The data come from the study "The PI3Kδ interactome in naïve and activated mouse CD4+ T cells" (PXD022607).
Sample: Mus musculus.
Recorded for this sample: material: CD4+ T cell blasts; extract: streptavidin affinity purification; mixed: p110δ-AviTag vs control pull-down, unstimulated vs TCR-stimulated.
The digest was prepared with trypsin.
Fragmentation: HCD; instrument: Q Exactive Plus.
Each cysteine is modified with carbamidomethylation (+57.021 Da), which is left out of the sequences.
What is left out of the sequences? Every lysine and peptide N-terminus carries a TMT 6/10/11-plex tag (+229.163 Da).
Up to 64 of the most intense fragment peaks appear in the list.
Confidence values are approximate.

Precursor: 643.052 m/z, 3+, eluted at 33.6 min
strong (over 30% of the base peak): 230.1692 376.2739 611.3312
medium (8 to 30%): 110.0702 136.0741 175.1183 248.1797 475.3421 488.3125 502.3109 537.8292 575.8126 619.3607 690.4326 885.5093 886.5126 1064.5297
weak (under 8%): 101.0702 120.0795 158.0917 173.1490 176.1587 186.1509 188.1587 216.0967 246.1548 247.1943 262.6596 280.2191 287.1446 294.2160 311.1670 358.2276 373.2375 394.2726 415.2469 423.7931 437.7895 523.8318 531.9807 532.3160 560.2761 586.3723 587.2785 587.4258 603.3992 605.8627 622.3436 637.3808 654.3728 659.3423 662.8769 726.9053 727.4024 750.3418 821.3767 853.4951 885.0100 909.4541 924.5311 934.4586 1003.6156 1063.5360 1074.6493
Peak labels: y1 +K (376.2739), y2 +V (475.3421), y3 +Q (603.3992), y4 +S (690.4326), y5 +Y (853.4951), y6 +A (924.5311), b1 +K (587.4258), b1^2 (294.2160), b3^2 +LS (394.2726), b4^2 +S (437.7895), b5 +E (1003.6156), b5^2 (502.3109), b6 +A (1074.6493), b6^2 (537.8292), b7^2 +Y (619.3607), b8^2 +S (662.8769), b9^2 +Q (726.9053), y3-17 (586.3723), precursor-17^3 (637.3808), immonium Q (101.0702), immonium Y (136.0741), whole tag (230.1692), b9^2 M+1 (727.4024)
Leading candidate: KLSSEAYSQVK (confidence 0.99)
Modified residues: only the fixed ones; Explained intensity: 43%; Backbone bonds with an ion: 9 of 10; Source protein: RNA cytosine C(5)-methyltransferase NSUN2 (Nsun2, Q1HFZ0); Location: 639-649; Order taken from the database: L2-S3